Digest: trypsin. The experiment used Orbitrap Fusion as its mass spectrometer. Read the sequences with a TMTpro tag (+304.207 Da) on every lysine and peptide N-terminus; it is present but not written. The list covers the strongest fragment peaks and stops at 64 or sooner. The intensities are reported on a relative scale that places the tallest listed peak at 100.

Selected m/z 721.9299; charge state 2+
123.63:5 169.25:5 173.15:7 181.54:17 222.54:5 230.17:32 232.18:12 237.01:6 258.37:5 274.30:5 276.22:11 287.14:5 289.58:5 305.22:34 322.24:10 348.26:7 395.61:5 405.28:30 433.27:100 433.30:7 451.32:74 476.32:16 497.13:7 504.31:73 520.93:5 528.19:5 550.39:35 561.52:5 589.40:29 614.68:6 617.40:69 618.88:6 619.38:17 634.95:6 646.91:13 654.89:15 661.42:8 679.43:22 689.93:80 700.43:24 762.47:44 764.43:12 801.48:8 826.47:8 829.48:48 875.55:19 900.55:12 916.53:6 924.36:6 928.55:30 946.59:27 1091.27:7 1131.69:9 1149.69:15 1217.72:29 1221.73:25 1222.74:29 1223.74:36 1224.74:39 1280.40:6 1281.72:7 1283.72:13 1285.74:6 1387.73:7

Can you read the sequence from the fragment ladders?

The precursor sits at m/z 721.9299 with charge 2+, so the neutral mass is 1441.845 Da.

y ladder from the C-terminus, baseline water + proton = 19.018:
y1 451.32: +432.30 = K(+304.21)
y2 550.39: +99.07 = V
y3 679.43: +129.04 = E
y4 826.47: +147.04 = M(+15.99)
Between the last y ion and the whole peptide (MH+): 616.38 = a stretch that the mass alone does not identify

For the b series, read from the N-terminus and start from a proton (1.007):
b1 433.27: +432.26 = Q with the terminal +304.21
b2 504.31: +71.04 = A
b3 617.40: +113.09 = L/I
b4 764.43: +147.03 = M(+15.99)
From the final b ion to the whole peptide (MH+ minus water): 660.41 = a stretch that the mass alone does not identify

The peptide QALM(ox)EVK is the match, with a theoretical mass of 1441.846 Da. The mass differences alone cannot distinguish L from I.

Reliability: secure
What each peak is: 305.22 tag ion; 405.28 a1; 433.27 b1; 451.32 y1; 476.32 a2; 504.31 b2; 550.39 y2; 589.40 a3; 617.40 b3; 661.42 y3-H2O; 679.43 y3; 689.93 parent-CH4SO(2+); 700.43 b4-CH4SO; 762.47 y4-CH4SO; 764.43 b4; 826.47 y4; 829.48 b5-CH4SO; 875.55 y5-CH4SO; 928.55 b6-CH4SO; 946.59 y6-CH4SO